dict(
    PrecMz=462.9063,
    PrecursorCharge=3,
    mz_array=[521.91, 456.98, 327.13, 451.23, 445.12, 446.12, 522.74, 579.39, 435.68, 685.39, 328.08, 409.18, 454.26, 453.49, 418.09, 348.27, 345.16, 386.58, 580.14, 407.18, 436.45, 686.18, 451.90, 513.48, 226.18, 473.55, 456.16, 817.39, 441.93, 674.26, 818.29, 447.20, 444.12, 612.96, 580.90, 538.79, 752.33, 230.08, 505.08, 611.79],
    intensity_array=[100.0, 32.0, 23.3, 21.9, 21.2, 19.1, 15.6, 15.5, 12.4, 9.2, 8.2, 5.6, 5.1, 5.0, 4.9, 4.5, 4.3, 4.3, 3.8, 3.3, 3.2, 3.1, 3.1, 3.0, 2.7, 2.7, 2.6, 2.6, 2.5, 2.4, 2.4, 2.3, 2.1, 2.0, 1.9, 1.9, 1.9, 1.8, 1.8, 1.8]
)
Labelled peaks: y9++ 521.91; prec-H2O+++ 456.98; b3-H2O 327.13; y10++ 579.39; y7++ 409.18; b3 345.16; y3 407.18; y8++ 473.55; y7 817.39; b2 230.08
Likeliest peptide: QTDPKPNAQIM(ox)K
Match probability: 0.90
Modified residues: oxidation on M11 | Chemical formula: C58H99N17O20S | Matched intensity: 52% | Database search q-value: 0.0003 | Taxon: Ceratopteris richardii | Measured neutral mass: 1385.697 Da | Order not shown by the fragments: Q1-T2, P6-Q9, I10-K12

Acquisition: The sample was prepared from Ceratopteris richardii. Experimental condition: run type: fraction series; material: frond extract; extract: native extract, size exclusion chromatography. Peptides were produced with trypsin as the protease. For these measurements the instrument was Orbitrap Fusion. Expect fragment mass errors of up to 0.5 m/z.